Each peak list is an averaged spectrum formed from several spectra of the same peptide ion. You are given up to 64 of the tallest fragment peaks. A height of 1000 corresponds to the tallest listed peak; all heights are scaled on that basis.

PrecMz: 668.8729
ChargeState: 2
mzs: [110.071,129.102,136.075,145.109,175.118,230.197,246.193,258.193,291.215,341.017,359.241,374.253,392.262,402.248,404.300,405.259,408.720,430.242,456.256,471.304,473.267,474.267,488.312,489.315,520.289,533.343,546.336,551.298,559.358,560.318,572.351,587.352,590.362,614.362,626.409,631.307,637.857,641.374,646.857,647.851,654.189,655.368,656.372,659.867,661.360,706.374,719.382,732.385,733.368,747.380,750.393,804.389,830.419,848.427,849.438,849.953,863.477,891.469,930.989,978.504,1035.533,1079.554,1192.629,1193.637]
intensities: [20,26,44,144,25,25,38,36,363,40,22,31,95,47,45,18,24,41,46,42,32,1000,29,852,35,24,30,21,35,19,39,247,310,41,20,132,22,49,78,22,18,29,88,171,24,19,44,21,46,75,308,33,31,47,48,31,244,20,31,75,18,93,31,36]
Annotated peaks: 291.215 (y1 +K[+144.1021]), 392.262 (y2 +T), 489.315 (y3 +P), 590.362 (y4 +T), 750.393 (y5 +C[+57.0215]), 863.477 (y6 +I), 978.504 (y7 +D), 1079.554 (y8 +T), 258.193 (b1 +[+144.1021]-I), 359.241 (b2 +T), 474.267 (b3 +D), 587.352 (b4 +I), 747.380 (b5 +C[+57.0215]), 848.427 (b6 +T), 374.253 (y2-H2O), 471.304 (y3-H2O), 572.351 (y4-H2O), 732.385 (y5-H2O), 733.368 (y5-NH3), 456.256 (b3-H2O), 830.419 (b6-H2O), 230.197 (a1), 559.358 (a4), 719.382 (a5), 659.867 (prec-H2O++), 145.109 (cleaved tag), 849.438 (b6 M+1)
Proposed peptide: [+144.1021]-ITDIC[+57.0215]TPTK[+144.1021] [secure]
Modifications: an iTRAQ 4-plex tag on the N-terminus, carbamidomethylation on C5 and an iTRAQ 4-plex tag on K9
Calculated mass: 1335.7312 Da
Intensity explained: 78%
Bond coverage: 8 of 8
Residues whose order the peaks leave open: none

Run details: The origin of the sample is Plasmodium falciparum. Tandem mass spectra were obtained by HCD.